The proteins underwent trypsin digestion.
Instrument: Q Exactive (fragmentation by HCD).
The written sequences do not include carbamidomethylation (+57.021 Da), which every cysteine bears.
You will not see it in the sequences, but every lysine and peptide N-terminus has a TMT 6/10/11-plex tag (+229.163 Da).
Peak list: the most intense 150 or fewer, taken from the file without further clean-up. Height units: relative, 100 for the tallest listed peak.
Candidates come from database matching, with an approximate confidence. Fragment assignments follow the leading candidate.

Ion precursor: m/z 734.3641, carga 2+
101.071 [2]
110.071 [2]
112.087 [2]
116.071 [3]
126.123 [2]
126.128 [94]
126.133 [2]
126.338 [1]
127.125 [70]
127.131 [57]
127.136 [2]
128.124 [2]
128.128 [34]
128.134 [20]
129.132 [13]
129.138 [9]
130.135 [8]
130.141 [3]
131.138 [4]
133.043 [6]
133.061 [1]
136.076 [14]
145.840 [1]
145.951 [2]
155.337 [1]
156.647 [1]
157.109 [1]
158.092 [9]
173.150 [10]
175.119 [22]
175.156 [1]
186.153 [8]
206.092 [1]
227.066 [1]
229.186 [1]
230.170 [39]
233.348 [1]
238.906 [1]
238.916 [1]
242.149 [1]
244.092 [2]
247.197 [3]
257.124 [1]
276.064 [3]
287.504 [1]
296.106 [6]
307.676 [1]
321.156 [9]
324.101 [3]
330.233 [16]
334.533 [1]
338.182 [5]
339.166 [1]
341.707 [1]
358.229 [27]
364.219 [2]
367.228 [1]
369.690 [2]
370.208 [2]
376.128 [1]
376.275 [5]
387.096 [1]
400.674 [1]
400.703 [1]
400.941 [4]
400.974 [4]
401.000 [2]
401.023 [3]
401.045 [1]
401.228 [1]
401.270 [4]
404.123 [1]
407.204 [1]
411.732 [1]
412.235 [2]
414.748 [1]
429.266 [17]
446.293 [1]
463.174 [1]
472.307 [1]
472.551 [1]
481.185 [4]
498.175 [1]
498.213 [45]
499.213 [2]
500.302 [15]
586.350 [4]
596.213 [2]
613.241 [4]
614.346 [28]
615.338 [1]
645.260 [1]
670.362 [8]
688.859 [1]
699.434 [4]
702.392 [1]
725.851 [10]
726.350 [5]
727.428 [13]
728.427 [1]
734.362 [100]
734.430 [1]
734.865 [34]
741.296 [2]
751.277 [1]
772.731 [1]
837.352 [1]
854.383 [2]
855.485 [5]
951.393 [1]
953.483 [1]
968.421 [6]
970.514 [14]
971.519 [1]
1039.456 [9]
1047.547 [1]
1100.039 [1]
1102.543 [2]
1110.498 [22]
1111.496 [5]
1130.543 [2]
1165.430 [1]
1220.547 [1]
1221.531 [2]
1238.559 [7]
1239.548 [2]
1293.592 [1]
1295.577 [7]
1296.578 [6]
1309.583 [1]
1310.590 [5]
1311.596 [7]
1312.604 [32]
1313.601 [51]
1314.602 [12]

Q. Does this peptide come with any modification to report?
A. None.

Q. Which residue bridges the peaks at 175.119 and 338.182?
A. The gap amounts to 163.063; the matching residue is tyrosine (Y) at residue mass 163.063.

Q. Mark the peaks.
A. 175.119 -> y1; 338.182 -> y2; 498.213 -> y3; 613.241 -> y4; 741.296 -> y5; 854.383 -> y6; 968.421 -> y7; 1039.456 -> y8; 1110.498 -> y9; 358.229 -> b1; 429.266 -> b2; 500.302 -> b3; 614.346 -> b4; 727.428 -> b5; 855.485 -> b6; 970.514 -> b7; 1130.543 -> b8; 157.109 -> y1-H2O; 158.092 -> y1-NH3; 321.156 -> y2-NH3; 481.185 -> y3-NH3; 596.213 -> y4-NH3; 837.352 -> y6-NH3; 951.393 -> y7-NH3; 412.235 -> b2-NH3; 953.483 -> b7-NH3; 330.233 -> a1; 401.270 -> a2; 472.307 -> a3; 586.350 -> a4; 699.434 -> a5; 1102.543 -> a8; 725.851 -> parent-NH3 2+; 734.362 -> parent 2+; 242.149 -> int. LQ; 244.092 -> int. QD; 257.124 -> int. AAN; 276.064 -> int. DC; 296.106 -> int. CY-CO; 324.101 -> int. CY; 370.208 -> int. AANL; 404.123 -> int. QDC; 101.071 -> Imm-Q; 112.087 -> Imm-R-NH3; 133.043 -> Imm-C(cam); 136.076 -> Imm-Y; 230.170 -> intact tag; 126.123 -> reporter; 126.128 -> reporter; 126.133 -> reporter; 127.125 -> reporter; 127.131 -> reporter; 127.136 -> reporter; 128.124 -> reporter; 128.128 -> reporter; 128.134 -> reporter; 129.132 -> reporter; 129.138 -> reporter; 130.135 -> reporter; 130.141 -> reporter; 131.138 -> reporter; 499.213 -> y3 M+1; 726.350 -> parent-NH3 2+ M+1; 728.427 -> b5 M+1; 734.865 -> parent 2+ M+1; 971.519 -> b7 M+1; 1111.496 -> y9 M+1

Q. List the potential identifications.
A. QAANLQDCYR
ID confidence: confident

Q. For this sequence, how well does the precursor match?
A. The error is -0.2 ppm relative to the theoretical m/z of 734.3642.

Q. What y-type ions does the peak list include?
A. y1, y2, y3, y4, y5, y6, y7, y8 and y9.